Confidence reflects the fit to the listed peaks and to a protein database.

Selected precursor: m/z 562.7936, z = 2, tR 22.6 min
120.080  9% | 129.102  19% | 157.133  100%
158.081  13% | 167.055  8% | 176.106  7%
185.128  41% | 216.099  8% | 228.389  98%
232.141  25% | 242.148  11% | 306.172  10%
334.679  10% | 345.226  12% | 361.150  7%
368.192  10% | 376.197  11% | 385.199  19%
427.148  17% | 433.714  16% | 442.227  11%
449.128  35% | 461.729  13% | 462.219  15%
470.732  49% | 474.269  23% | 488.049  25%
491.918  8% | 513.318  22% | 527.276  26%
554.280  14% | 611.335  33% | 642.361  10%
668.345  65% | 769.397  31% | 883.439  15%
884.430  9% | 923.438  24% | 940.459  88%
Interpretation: ALGNTGHEIGR [secure, 99%]
Modified residues: none | Calculated mass: 1123.5734 Da | Precursor mass error: -0.7 ppm | Bonds covered: 9 of 10 | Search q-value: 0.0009 | Protein: Dermokine (DMKN, Q6E0U4) | Protein positions: 105-115 | Taxon: Homo sapiens
What each peak is: y2 +GR = 232.141; y3 +I = 345.226; y4 +E = 474.269; y5 +H = 611.335; y5^2 = 306.172; y6 +G = 668.345; y6^2 = 334.679; y7 +T = 769.397; y7^2 = 385.199; y8 +N = 883.439; y8^2 = 442.227; y9 +G = 940.459; y9^2 = 470.732; y10^2 +L = 527.276; b2 +AL = 185.128; b3 +G = 242.148; y7-H2O^2 = 376.197; y8-NH3^2 = 433.714; y9-NH3 = 923.438; y9-H2O^2 = 461.729; y9-NH3^2 = 462.219; a2 = 157.133; p-NH3^2 = 554.280; int(NT) = 216.099

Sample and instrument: The study's record names Homo sapiens and Mus musculus. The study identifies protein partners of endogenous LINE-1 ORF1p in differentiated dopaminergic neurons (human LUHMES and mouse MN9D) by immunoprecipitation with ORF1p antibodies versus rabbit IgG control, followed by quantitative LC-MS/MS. Sample details: material: differentiated dopaminergic neurons. The protease here was trypsin. Setup: Orbitrap Exploris 480, HCD.